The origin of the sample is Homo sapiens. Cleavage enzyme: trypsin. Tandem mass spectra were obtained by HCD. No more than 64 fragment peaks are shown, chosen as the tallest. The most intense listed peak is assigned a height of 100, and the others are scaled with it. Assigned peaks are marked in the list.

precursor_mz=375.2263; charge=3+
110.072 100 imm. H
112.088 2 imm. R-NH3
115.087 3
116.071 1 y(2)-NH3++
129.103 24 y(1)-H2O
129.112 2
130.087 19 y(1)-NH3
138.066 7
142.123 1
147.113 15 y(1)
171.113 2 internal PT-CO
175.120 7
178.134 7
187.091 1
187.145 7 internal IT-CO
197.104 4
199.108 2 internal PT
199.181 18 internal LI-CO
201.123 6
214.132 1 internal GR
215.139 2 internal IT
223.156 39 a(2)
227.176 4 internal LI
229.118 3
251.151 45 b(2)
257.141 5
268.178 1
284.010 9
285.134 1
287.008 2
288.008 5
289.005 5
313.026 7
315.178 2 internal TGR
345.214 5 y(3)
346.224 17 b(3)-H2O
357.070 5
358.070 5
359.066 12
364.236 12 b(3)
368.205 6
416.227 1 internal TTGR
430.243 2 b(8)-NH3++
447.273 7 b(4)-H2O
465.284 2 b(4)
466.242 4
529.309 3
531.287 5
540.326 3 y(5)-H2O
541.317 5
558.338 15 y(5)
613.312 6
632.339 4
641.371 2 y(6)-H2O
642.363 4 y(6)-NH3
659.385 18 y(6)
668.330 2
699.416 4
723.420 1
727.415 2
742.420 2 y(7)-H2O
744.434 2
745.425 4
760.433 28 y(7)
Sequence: HLITTGRPTK
Match confidence: high
PTMs: none; Matched intensity: 73%; Bond coverage: 6 of 9; From protein: Breast cancer type 2 susceptibility protein (BRCA2, P51587); Position in protein: 2395-2404; Protein's organism: Homo sapiens; Order not fixed by the main ion series: H1-L2, G6-R7, P8-T9